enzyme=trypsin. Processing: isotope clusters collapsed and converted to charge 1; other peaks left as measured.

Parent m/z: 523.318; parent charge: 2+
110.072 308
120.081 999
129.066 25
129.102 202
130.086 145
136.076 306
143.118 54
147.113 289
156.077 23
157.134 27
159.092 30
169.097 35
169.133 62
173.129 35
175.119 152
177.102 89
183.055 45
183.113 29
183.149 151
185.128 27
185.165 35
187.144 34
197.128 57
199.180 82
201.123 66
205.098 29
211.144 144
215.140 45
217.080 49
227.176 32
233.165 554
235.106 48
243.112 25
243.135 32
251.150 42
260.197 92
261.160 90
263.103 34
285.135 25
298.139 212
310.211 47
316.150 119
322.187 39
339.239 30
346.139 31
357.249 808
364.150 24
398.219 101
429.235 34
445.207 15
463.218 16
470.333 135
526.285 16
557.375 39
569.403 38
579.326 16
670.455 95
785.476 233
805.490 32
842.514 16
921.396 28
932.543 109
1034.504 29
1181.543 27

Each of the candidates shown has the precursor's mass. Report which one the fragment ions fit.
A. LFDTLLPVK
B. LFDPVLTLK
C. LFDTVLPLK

C: LFDTVLPLK. The counts of b and y ions that match are 6 for A, 6 for B and 9 for C.

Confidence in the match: very high
Fragment matches:
- immonium F, 120.08
- y1-18, 129.10
- y1-17, 130.09
- y1, 147.11
- internal TV-28, 173.13
- internal TV-18, 183.11
- internal LP-28, 183.15
- internal TV, 201.12
- internal LP, 211.14
- internal DT, 217.08
- a2, 233.17
- internal FD-28, 235.11
- y2, 260.20
- b2, 261.16
- internal FD, 263.10
- internal DTV-18, 298.14
- internal VLP, 310.21
- internal DTV, 316.15
- y3-18, 339.24
- internal FDT-18, 346.14
- y3, 357.25
- internal FDT, 364.15
- internal DTVL, 429.24
- internal FDTV, 463.22
- y4, 470.33
- y5, 569.40
- y6, 670.46
- y7, 785.48
- y8, 932.54